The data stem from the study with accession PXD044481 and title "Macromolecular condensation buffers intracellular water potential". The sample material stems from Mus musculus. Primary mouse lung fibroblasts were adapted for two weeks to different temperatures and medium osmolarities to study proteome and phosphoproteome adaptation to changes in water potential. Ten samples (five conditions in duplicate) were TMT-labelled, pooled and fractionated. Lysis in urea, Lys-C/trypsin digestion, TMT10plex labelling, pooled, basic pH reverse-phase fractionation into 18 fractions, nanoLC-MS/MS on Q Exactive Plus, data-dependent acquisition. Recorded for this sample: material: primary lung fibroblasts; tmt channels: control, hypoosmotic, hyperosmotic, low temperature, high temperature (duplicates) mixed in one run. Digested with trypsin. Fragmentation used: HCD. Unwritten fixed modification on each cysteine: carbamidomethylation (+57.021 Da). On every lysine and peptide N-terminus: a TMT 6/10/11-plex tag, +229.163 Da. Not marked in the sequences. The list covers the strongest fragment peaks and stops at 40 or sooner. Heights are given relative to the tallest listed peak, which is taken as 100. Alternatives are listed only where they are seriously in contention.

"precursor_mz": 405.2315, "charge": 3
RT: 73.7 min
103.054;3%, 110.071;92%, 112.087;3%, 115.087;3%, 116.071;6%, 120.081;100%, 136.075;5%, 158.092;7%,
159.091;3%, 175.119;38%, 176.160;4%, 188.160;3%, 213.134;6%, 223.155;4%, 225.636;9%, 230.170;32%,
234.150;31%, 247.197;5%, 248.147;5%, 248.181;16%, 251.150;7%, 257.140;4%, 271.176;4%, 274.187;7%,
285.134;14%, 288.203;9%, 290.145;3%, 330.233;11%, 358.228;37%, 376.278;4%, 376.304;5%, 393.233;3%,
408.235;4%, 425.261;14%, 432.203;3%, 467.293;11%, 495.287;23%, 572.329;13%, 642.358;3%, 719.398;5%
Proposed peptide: QHFFHLR (confidence 99%)
Modifications: only the fixed ones; Theoretical neutral mass: 1212.6719 Da; Precursor error: +0.6 ppm; Explained intensity: 80%; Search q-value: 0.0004; Observed mass: 1212.673 Da
Marked peaks:
- imm. H, 110.071
- imm. R-NH3, 112.087
- imm. F, 120.081
- y1-NH3, 158.092
- y1, 175.119
- y3++, 213.134
- internal-HL-CO, 223.155
- tag ion, 230.170
- b2++, 248.147
- internal-HL, 251.150
- internal-HF-CO, 257.140
- y2-NH3, 271.176
- internal-HF, 285.134
- y2, 288.203
- a1, 330.233
- b1, 358.228
- y3-NH3, 408.235
- y3, 425.261
- internal-HFF, 432.203
- a2, 467.293
- b2, 495.287
- y4, 572.329
- b3, 642.358
- y5, 719.398